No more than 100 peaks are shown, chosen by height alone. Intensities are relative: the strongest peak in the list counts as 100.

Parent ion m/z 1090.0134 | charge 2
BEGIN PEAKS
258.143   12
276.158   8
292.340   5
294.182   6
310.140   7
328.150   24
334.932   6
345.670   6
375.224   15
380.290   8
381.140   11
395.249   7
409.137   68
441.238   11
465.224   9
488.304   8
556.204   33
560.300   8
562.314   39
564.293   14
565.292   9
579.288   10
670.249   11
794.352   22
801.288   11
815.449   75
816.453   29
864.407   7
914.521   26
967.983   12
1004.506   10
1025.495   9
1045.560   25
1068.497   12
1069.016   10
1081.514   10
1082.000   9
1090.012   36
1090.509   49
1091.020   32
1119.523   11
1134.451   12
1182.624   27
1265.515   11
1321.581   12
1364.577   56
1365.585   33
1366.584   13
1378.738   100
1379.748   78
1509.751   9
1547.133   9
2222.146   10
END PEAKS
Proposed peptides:
- (carb)-SDYFNMPVHMVPTELVEK [99%]
Modified residues: carbamylation on the N-terminus; Precursor error: -0.1 ppm; Backbone bonds with an ion: 11 of 17; Order not shown by the fragments: S1-Y3, P7-V8, P12-E14, E17-K18
Peak annotations:
ion	m/z
y(2)-H2O+	258.143
y(2)+	276.158
int(PTE-H2O)	310.140
int(PTE)	328.150
y(3)+	375.224
a(3)+	381.140
b(3)+	409.137
int(PTEL)	441.238
y(4)+	488.304
b(4)+	556.204
int(PVHMV)	564.293
int(PVHMV) isotope	565.292
b(5)+	670.249
b(6)+	801.288
y(7)+	815.449
y(7)+ isotope	816.453
y(8)+	914.521
y(9)+	1045.560
p-NH3++	1081.514
p++	1090.012
p++ isotope	1090.509
p++ 2nd isotope	1091.020
b(9)+	1134.451
y(10)+	1182.624
b(10)+	1265.515
b(11)+	1364.577
b(11)+ isotope	1365.585
b(11)+ 2nd isotope	1366.584
y(12)+	1378.738
y(12)+ isotope	1379.748

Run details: Sample source (organism): Homo sapiens. Conditions of this sample: strain: U2OS; treatment: hydroxyurea; time: 24 h; extract: His10-SUMO-2 conjugate purification (denaturing). Proteins were subjected to digestion with trypsin. The method of fragmentation was HCD.